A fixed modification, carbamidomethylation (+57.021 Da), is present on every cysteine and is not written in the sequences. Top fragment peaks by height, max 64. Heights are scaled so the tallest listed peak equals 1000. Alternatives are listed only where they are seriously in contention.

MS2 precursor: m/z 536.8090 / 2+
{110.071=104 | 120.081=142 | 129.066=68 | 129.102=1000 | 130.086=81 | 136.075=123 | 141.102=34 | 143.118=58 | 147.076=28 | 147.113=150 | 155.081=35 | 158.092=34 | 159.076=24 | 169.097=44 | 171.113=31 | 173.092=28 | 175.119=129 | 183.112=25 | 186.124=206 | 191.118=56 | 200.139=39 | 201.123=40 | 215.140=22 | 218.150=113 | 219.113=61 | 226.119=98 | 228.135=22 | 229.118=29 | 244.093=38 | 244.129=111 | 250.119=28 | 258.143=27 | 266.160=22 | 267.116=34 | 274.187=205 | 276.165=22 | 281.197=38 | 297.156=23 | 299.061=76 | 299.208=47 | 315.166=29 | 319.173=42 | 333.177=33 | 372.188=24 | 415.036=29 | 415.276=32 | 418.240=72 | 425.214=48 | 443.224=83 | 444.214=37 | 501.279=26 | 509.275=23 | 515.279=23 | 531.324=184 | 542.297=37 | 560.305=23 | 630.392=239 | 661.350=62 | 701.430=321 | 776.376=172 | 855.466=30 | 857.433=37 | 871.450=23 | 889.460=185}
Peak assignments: y1 at 175.12; y3 at 319.17; y4 at 418.24; y5 at 531.32; y6 at 630.39; y7 at 701.43; b2 at 129.07; b3 at 244.09; b4 at 372.19; b5 at 443.22; b6 at 542.30; y1-NH3 at 158.09; b5-H2O at 425.21; internal VSG-H2O at 226.12; internal VSG at 244.13; internal KAV at 299.21; internal ADK at 315.17
What it could be:
* GADKAVLVSGR (prob. 0.99)
Chemical formula: C45H81N15O15; Error: -0.2 ppm; Intensity explained: 30%; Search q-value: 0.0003; Neutral mass: 1071.603 Da; Order not shown by the fragments: G1-A2, S9-G10

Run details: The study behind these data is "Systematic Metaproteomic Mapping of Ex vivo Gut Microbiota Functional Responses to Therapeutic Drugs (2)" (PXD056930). Sample details: organism: human gut metagenome; material: feces (ex vivo cultured gut microbiota). The protease used was trypsin. Tandem mass spectra were obtained on Orbitrap Exploris 480 by means of HCD fragmentation.